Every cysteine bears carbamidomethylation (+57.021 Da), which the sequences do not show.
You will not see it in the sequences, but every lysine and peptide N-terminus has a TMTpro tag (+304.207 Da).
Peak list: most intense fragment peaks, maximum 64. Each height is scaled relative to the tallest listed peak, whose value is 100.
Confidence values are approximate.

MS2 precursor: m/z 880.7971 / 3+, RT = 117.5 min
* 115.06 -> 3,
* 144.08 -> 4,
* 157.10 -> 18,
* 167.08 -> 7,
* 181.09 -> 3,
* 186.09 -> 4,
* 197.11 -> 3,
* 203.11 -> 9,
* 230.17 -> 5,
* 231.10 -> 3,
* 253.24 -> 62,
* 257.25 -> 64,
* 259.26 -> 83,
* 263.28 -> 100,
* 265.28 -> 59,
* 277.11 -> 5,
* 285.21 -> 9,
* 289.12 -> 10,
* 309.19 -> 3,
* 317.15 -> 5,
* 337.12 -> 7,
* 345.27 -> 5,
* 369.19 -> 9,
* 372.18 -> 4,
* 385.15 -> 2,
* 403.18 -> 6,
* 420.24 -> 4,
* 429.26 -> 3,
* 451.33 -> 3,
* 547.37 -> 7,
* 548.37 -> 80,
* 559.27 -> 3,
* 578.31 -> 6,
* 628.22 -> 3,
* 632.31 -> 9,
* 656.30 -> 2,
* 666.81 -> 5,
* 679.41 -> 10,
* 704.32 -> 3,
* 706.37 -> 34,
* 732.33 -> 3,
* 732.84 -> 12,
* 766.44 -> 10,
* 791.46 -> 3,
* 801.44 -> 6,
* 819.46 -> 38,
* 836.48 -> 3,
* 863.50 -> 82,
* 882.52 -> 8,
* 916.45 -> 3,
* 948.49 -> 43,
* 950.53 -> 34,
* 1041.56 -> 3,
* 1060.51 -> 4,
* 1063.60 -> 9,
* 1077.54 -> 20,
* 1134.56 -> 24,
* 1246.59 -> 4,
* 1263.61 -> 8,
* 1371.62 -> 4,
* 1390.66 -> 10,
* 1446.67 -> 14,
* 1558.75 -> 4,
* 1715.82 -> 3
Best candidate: DTGQLEEGESGGLLSPSMPK
Estimated confidence: 99%
Also possible: none found
Mods: only the fixed ones
Molecular formula: C100[13C]14H188N24[15N]4O40S
Calculated mass: 2639.3609 Da
Precursor mass error: +3.2 ppm
Matched intensity: 43%
Cleavages seen: 15 of 19
Neutral mass: 2639.369 Da
Order not shown by the fragments: T2-G3, S10-L13
Labelled peaks: 186.09 (internal GQ) | 420.24 (b(1)) | 451.33 (y(1)) | 548.37 (y(2)) | 578.31 (b(3)) | 679.41 (y(3)) | 706.37 (b(4)) | 766.44 (y(4)) | 791.46 (a(5)) | 801.44 (b(5)-H2O) | 819.46 (b(5)) | 863.50 (y(5)) | 948.49 (b(6)) | 950.53 (y(6)) | 1060.51 (b(7)-NH3) | 1063.60 (y(7)) | 1077.54 (b(7)) | 1134.56 (b(8)) | 1246.59 (b(9)-NH3) | 1263.61 (b(9)) | 1446.67 (b(12)-H2O)

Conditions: This sample is of Cricetulus griseus origin. Conditions of this sample: run type: fraction series; strain: CHO-K1 GS; material: cells; extract: tryptic peptides, high pH reversed-phase fraction; fraction: fraction 2. Protease: trypsin. The instrument was timsTOF Pro.